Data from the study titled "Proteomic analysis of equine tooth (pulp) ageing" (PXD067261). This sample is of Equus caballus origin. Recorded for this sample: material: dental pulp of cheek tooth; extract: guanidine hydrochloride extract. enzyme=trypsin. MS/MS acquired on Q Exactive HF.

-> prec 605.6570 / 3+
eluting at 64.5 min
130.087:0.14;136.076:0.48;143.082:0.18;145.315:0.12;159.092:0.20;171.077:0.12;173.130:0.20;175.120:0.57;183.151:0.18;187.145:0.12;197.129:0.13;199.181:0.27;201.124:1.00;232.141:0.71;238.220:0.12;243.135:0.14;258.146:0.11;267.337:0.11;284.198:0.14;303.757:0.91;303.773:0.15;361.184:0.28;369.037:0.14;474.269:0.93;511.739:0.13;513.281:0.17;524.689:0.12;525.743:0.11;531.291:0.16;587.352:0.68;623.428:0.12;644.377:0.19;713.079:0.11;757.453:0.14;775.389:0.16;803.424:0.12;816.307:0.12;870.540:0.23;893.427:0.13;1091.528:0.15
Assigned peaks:
ion	m/z
y1	175.120
y2	232.141
b3	284.198
y3	361.184
y4	474.269
y5	587.352
y7	803.424
Hits:
1. IGIIGGTGLDDSEILEGR: good
Mods: none
Chemical formula: C77H131N21O29
Precursor mass error: +3.9 ppm
Share of listed intensity explained: 33%
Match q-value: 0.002
Neutral mass: 1813.949 Da
Residues whose order the peaks leave open: I1-I3, I4-D11, S12-E13